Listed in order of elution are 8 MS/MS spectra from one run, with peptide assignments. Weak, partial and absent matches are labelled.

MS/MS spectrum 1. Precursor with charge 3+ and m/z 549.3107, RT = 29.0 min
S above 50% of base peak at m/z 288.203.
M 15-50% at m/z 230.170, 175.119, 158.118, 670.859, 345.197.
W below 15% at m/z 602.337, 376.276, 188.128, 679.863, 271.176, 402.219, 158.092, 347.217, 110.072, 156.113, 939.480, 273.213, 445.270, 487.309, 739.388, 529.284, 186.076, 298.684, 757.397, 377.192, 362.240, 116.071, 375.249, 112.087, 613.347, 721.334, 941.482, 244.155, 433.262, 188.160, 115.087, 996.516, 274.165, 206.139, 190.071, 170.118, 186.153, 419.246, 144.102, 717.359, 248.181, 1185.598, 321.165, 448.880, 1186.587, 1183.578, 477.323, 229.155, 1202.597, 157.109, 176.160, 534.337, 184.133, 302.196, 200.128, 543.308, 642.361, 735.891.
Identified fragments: 175.119 [y1 +R]; 288.203 [y2 +L]; 487.309 [b3 +(+229.16)-GTV]; 602.337 [b4 +D]; 679.863 [b10^2+]; 157.109 [y1-H2O]; 158.092 [y1-NH3]; 271.176 [y2-NH3]; 670.859 [b10-H2O^2+]; 543.308 [precursor-H2O^3+]; 112.087 [imm R-NH3]; 230.170 [tag ion]
First choice: (+229.16)-GTVDARTAQ(+0.98)K(+100.02)LR (confidence 20%); alternatively (+229.16)-GTVDARTAQK(+100.02)LR at M+1 (confidence 15%)
A deamidated peptide is hard to tell from a heavier isotope of the unmodified one.

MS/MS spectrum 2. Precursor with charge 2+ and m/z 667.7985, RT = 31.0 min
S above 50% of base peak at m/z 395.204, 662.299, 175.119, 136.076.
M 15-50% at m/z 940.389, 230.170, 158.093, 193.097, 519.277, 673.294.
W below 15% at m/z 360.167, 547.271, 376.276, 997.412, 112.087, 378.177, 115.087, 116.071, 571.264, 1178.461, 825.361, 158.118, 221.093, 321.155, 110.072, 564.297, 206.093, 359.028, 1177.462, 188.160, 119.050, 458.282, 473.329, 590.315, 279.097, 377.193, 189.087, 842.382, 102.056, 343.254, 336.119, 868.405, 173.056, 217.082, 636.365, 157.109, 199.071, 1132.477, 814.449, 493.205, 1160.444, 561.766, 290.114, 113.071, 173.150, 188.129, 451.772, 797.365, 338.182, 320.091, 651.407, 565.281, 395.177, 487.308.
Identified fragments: 175.119 [y1 +R]; 338.182 [y2 +Y]; 395.204 [y3 +G]; 673.294 [y5 +YD]; 547.271 [b3 +(+229.16)-D(-18.01)GY]; 662.299 [b4 +D]; 825.361 [b5 +Y]; 940.389 [b6 +D]; 997.412 [b7 +G]; 157.109 [y1-H2O]; 158.093 [y1-NH3]; 321.155 [y2-NH3]; 377.193 [y3-H2O]; 378.177 [y3-NH3]; 493.205 [y4-NH3]; 519.277 [a3]; 797.365 [a5]; 173.056 [internal DG]; 193.097 [internal GY-CO]; 221.093 [internal GY]; 279.097 [internal YD]; 336.119 [internal GYD]; 112.087 [imm R-NH3]; 136.076 [imm Y]; 230.170 [tag ion]
First choice: (+229.16)-D(-18.01)GYDYDGYR (confidence 70%); alternatively (+229.16)-DGYD(-18.01)YDGYR (confidence 20%)
The doubt is over which residue is modified.

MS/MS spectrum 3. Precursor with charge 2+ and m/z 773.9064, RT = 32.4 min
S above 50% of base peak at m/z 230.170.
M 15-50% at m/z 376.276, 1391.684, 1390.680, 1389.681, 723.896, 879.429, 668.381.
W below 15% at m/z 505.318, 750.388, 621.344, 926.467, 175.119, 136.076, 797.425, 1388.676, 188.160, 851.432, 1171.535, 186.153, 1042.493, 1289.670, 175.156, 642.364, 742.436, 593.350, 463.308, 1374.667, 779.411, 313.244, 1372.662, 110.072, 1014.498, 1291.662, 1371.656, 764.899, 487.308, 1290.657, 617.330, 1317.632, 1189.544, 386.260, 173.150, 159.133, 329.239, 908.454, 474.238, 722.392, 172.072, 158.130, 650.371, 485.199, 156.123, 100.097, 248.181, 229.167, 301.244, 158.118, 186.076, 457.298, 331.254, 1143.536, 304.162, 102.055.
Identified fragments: 376.276 [y1 +K(+229.16)]; 505.318 [y2 +E]; 668.381 [y3 +Y]; 797.425 [y4 +E]; 926.467 [y5 +E]; 621.344 [b2 +(+229.16)-YK(+100.02)]; 750.388 [b3 +E]; 879.429 [b4 +E]; 1042.493 [b5 +Y]; 1171.535 [b6 +E]; 487.308 [y2-H2O]; 650.371 [y3-H2O]; 779.411 [y4-H2O]; 908.454 [y5-H2O]; 593.350 [a2]; 722.392 [a3]; 851.432 [a4]; 1014.498 [a5]; 1143.536 [a6]; 764.899 [precursor-H2O^2+]; 102.055 [imm E]; 136.076 [imm Y]; 230.170 [tag ion]
First choice: (+229.16)-YK(+100.02)EEYEK(+229.16) (confidence 90%)

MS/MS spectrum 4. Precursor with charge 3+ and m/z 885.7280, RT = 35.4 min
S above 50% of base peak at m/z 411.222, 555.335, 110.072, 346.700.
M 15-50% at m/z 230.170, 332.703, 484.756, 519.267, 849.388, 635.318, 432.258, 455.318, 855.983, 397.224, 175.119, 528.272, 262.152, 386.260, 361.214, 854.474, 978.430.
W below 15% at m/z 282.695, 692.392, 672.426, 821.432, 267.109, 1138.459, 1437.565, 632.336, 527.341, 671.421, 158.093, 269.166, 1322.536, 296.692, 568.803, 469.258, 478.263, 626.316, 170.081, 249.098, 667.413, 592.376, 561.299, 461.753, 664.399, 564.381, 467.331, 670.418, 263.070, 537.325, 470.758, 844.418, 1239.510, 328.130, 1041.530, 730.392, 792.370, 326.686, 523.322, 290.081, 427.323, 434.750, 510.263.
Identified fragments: 175.119 [y1 +R]; 262.152 [y2 +S]; 432.258 [y4 +AV]; 561.299 [y5 +E]; 632.336 [y6 +A]; 792.370 [y7 +C(+57.02)]; 849.388 [y8 +G]; 978.430 [y9 +E]; 1138.459 [y10 +C(+57.02)]; 1239.510 [y11 +T]; 555.335 [b2 +(+229.16)-PK(+100.02)]; 692.392 [b3 +H]; 346.700 [b3^2+]; 821.432 [b4 +E]; 411.222 [b4^2+]; 484.756 [b5^2+ +F]; 528.272 [b6^2+ +S]; 635.318 [b8^2+ +VD]; 158.093 [y1-NH3]; 1437.565 [y13-CH4SO]; 537.325 [b2-H2O]; 269.166 [b2-H2O^2+]; 519.267 [b6-H2O^2+]; 568.803 [b7-H2O^2+]; 626.316 [b8-H2O^2+]; 527.341 [a2]; 664.399 [a3]; 249.098 [internal HE-H2O]; 263.070 [internal DM(+15.99)]; 267.109 [internal HE]; 290.081 [internal C(+57.02)E]; 110.072 [imm H]; 230.170 [tag ion]
First choice: (+229.16)-PK(+100.02)HEFSVDM(+15.99)TC(+57.02)EGC(+57.02)AEAVSR (confidence 80%)

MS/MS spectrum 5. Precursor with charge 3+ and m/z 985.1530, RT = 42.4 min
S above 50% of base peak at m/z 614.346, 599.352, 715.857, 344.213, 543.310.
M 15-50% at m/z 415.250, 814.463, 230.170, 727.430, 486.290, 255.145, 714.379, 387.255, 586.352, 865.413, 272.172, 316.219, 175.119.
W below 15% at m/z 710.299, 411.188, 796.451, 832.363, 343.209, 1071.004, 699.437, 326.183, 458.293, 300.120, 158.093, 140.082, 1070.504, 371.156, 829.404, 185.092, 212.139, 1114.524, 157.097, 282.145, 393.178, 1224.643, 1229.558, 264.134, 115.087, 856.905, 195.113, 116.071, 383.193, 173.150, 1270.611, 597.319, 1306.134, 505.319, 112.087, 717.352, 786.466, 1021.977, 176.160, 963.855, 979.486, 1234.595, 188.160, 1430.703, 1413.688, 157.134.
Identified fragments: 175.119 [y1 +R]; 272.172 [y2 +P]; 343.209 [y3 +A]; 599.352 [y5 +LE(+14.02)]; 714.379 [y6 +D]; 829.404 [y7 +D]; 1430.703 [y12]; 715.857 [y12^2+]; 865.413 [y15^2+ +PSD]; 1021.977 [y18^2+ +PSE]; 1070.504 [y19^2+ +P]; 344.213 [b1 +(+229.16)-N]; 415.250 [b2 +A]; 486.290 [b3 +A]; 543.310 [b4 +G]; 614.346 [b5 +A]; 727.430 [b6 +I]; 814.463 [b7 +S]; 1224.643 [b11]; 1234.595 [b22^2+]; 1306.134 [b23^2+ +E(+14.02)]; 158.093 [y1-NH3]; 255.145 [y2-NH3]; 326.183 [y3-NH3]; 1229.558 [y10-NH3]; 1413.688 [y12-NH3]; 856.905 [y15-NH3^2+]; 597.319 [b5-NH3]; 796.451 [b7-H2O]; 316.219 [a1]; 387.255 [a2]; 458.293 [a3]; 586.352 [a5]; 699.437 [a6]; 786.466 [a7]; 979.486 [precursor-NH3^3+]; 157.097 [internal SP-CO]; 185.092 [internal SP]; 195.113 [internal PP]; 264.134 [internal SPP-H2O]; 282.145 [internal SPP]; 300.120 [internal PSD]; 371.156 [internal PSDA]; 411.188 [internal PPSE]; 112.087 [imm R-NH3]; 230.170 [tag ion]; 1071.004 [y19^2+ isotope]
First choice: (+229.16)-NAAGAISPPSEPSDAITC(+57.02)RDDLE(+14.02)APR (confidence 85%)

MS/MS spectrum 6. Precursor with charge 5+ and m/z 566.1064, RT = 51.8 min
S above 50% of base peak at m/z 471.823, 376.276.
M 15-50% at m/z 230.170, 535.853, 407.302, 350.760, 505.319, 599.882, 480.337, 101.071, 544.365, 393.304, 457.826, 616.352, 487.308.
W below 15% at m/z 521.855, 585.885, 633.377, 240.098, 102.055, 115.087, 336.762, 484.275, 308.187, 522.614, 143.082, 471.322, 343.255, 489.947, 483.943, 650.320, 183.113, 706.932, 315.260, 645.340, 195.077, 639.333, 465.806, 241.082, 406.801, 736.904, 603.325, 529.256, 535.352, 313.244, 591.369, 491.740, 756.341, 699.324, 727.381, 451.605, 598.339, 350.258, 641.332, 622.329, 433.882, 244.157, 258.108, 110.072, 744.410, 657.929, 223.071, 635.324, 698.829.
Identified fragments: 376.276 [y1 +K(+229.16)]; 505.319 [y2 +E]; 633.377 [y3 +Q]; 529.256 [y7^2+]; 650.320 [y9^2+ +LE]; 343.255 [b1 +(+229.16)-I]; 350.760 [b2^2+ +K(+229.16)]; 407.302 [b3^2+ +L]; 471.823 [b4^2+ +E]; 535.853 [b5^2+ +Q]; 599.882 [b6^2+ +Q]; 706.932 [b8^2+ +VD]; 487.308 [y2-H2O]; 244.157 [y2-H2O^2+]; 616.352 [y3-NH3]; 308.187 [y3-H2O^2+]; 491.740 [y6-H2O^2+]; 698.829 [y10-H2O^2+]; 699.324 [y10-NH3^2+]; 756.341 [y11-H2O^2+]; 591.369 [b6-NH3^2+]; 315.260 [a1]; 240.098 [internal EQ-H2O]; 258.108 [internal EQ]; 101.071 [imm Q]; 102.055 [imm E]; 230.170 [tag ion]
First choice: (+229.16)-IK(+229.16)LEQQVDDLEGSLEQEK(+229.16) with a calcium ion in place of two protons (+37.947 Da) (unlocalised) (confidence 90%)

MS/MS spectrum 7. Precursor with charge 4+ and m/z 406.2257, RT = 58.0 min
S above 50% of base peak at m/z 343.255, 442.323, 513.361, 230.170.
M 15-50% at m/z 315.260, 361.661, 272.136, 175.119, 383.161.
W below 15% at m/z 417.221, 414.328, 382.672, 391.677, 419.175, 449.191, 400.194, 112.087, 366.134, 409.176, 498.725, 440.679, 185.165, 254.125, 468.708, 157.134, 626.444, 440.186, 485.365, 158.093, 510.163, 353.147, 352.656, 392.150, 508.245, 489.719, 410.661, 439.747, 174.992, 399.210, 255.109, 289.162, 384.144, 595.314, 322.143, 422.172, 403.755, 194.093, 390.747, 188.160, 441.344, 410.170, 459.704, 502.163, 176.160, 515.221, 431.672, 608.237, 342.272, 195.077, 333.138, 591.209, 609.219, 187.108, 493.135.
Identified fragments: 175.119 [y1 +R]; 289.162 [y2 +N]; 417.221 [y3 +Q]; 391.677 [y6^2+ +VID(+37.95)]; 449.191 [y7^2+ +D]; 498.725 [y8^2+ +V]; 343.255 [b1 +(+229.16)-L]; 442.323 [b2 +V]; 513.361 [b3 +A]; 626.444 [b4 +I]; 158.093 [y1-NH3]; 272.136 [y2-NH3]; 399.210 [y3-H2O]; 400.194 [y3-NH3]; 333.138 [y5-H2O^2+]; 382.672 [y6-H2O^2+]; 383.161 [y6-NH3^2+]; 440.186 [y7-H2O^2+]; 440.679 [y7-NH3^2+]; 489.719 [y8-H2O^2+]; 315.260 [a1]; 414.328 [a2]; 485.365 [a3]; 366.134 [internal VID(+37.95)]; 112.087 [imm R-NH3]; 230.170 [tag ion]
First choice: (+229.16)-LVAIVDVIDQNR and a calcium ion in place of two protons (+37.947 Da), position not fixed by the fragments (confidence 90%)

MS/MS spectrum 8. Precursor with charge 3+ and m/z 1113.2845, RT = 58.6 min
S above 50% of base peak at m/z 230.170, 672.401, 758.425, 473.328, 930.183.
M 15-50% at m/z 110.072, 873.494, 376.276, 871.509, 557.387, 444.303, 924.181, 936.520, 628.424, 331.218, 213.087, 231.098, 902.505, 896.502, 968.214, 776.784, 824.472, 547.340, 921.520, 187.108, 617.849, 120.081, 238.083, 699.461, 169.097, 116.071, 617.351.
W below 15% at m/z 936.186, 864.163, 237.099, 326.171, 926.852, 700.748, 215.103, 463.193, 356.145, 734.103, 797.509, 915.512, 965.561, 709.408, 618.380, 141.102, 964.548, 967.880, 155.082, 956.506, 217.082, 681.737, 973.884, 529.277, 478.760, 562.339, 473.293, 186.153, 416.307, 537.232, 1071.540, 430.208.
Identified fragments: 331.218 [b1 +(+229.16)-T]; 444.303 [b2 +L]; 557.387 [b3 +L]; 628.424 [b4 +A]; 699.461 [b5 +A]; 871.509 [b7 +GD]; 672.401 [b9^2+ +K(+229.16)D]; 758.425 [b11^2+ +GD]; 965.561 [b13^2+ +GK(+229.16)]; 217.082 [y2-H2O]; 416.307 [a2]; 120.081 [imm F]; 230.170 [tag ion]
First choice: (+229.16)-TLLAAGDK(+229.16)DGDGK(+229.16)IGVE(+14.02)E(+14.02)FSTLVAES (confidence 15%); alternatively (+229.16)-TLLAAGDK(+229.16)DGDGK(+229.16)IGVE(+14.02)EFSTLVAE(+14.02)S (confidence 10%); alternatively (+229.16)-TLLAAGDK(+229.16)DGDGK(+229.16)IGVEE(+14.02)FSTLVAE(+14.02)S (confidence 10%)
The doubt is over which residue is modified.

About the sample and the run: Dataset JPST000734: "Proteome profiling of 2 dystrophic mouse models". The sample was prepared from Mus musculus. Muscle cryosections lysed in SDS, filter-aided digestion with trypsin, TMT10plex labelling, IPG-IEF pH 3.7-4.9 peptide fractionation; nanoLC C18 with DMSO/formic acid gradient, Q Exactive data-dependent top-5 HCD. Conditions of this sample: strain: C57BL/6 background; material: tibialis anterior muscle; health: mixed: healthy and Duchenne muscular dystrophy models; multiplexed genotypes: wild type, mdx, mdx52 (3 mice each); fraction: IEF fraction 28. Digestion was done with trypsin. Acquisition details: instrument Q Exactive, fragmentation HCD.